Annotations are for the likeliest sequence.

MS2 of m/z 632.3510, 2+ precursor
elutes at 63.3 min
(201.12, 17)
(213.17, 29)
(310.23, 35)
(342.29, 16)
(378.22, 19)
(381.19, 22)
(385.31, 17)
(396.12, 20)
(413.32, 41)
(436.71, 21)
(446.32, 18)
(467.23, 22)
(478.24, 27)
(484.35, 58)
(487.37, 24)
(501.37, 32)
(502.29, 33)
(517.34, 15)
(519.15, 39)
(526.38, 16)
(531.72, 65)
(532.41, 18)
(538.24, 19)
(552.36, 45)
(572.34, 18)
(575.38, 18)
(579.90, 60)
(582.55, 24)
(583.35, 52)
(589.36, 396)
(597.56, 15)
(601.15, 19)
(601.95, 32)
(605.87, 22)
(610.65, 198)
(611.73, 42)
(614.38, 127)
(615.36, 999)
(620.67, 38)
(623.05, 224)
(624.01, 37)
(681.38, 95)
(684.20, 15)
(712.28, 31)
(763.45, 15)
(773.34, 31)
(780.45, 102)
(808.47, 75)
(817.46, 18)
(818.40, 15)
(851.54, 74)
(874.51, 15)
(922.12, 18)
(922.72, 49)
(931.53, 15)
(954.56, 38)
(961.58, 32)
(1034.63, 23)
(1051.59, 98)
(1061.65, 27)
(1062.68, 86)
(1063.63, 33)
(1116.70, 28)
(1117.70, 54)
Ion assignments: 310.23 y(2) | 381.19 y(3) | 552.36 y(4) | 681.38 y(5) | 780.45 y(6) | 851.54 y(7) | 1051.59 y(9) | 213.17 b(2) | 342.29 b(3) | 413.32 b(4) | 484.35 b(5) | 583.35 b(6) | 954.56 b(9) | 1117.70 b(10) | 1034.63 y(9)-NH3 | 623.05 p-H2O++
Peptide candidates:
1. VLEAAVEK[+43.0058]AYK, 0.90
PTMs: carbamylation on K8 | Precursor mass error: +0.3 ppm | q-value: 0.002 | Neutral mass: 1262.687 Da

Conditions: The specimen is from Bacillus subtilis subsp. subtilis str. 168. Protease used: trypsin. Peptides were fragmented with CID. Fragment masses are of low resolution, good to about 0.5 m/z.